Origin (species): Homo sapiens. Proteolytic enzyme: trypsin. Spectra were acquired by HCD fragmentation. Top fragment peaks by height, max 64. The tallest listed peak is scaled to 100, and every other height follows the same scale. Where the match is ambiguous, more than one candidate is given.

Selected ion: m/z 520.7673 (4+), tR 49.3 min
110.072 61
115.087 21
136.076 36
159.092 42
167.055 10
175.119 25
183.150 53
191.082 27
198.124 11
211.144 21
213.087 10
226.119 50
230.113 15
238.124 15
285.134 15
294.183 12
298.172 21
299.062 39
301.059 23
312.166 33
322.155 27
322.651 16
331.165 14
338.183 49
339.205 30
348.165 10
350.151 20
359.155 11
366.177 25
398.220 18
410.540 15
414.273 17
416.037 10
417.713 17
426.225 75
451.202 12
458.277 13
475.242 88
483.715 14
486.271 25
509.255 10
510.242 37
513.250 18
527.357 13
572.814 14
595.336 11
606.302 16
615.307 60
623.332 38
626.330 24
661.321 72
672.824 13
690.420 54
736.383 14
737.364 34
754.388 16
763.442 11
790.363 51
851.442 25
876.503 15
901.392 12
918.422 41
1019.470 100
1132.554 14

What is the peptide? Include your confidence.
PQLFHLDPITQEWHYR
Estimated confidence: 0.99

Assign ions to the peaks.
1019.470	y_7
475.242	y_3
426.225	b_7^2+
661.321	y_4
110.072	Imm-H
615.307	y_9^2+
183.150	internal-PI-CO
790.363	y_5
226.119	b_2
338.183	y_2
159.092	Imm-W
918.422	y_6
623.332	b_5
510.242	y_7^2+
136.076	Imm-Y
312.166	b_5^2+
339.205	b_3
175.119	y_1
486.271	b_4
851.442	b_7
366.177	internal-HLD
211.144	internal-PI
398.220	internal-LFH
417.713	b_7-NH3^2+
606.302	b_5-NH3
322.651	y_4-NH3^2+
410.540	y_9^3+
230.113	internal-TQ
285.134	internal-FH
238.124	y_3^2+
1132.554	y_8
331.165	y_4^2+
572.814	b_10-H2O^2+
672.824	y_10^2+
458.277	a_4
901.392	y_6-NH3
451.202	y_6-NH3^2+
198.124	a_2
595.336	a_5
359.155	internal-TQE
213.087	internal-DP

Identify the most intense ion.
The ion y_7 accounts for m/z 1019.470: the last 7 residues (TQEWHYR), charge 1+.